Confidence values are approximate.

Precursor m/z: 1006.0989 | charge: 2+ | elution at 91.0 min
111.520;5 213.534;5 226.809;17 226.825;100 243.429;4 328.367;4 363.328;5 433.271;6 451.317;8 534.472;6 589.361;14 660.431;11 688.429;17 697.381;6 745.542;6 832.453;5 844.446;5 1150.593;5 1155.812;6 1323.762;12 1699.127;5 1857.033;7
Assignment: (tmtpro)-QVGVPALVVFMN(deam)K(tmtpro)
Certainty: probable
Modified residues: a TMTpro tag on the N-terminus, deamidation on N12 and a TMTpro tag on K13
Chemical formula: C81[13C]14H157N17[15N]4O23S
Bond coverage: 6 of 12
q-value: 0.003
Protein: Elongation factor Tu (tuf, Q6MJ00)
Position in protein: 125-137
Organism: Bdellovibrio bacteriovorus
Stretches of unproven order: V2-G3, P5-V9, M11-N12
Labelled peaks: y1 (451.317), y3 (697.381), y4 (844.446), y9 (1323.762), b1 (433.271), b3 (589.361), b4 (688.429), a4 (660.431)

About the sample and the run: The digest was prepared with trypsin. Tandem mass spectra were obtained on Orbitrap Fusion Lumos.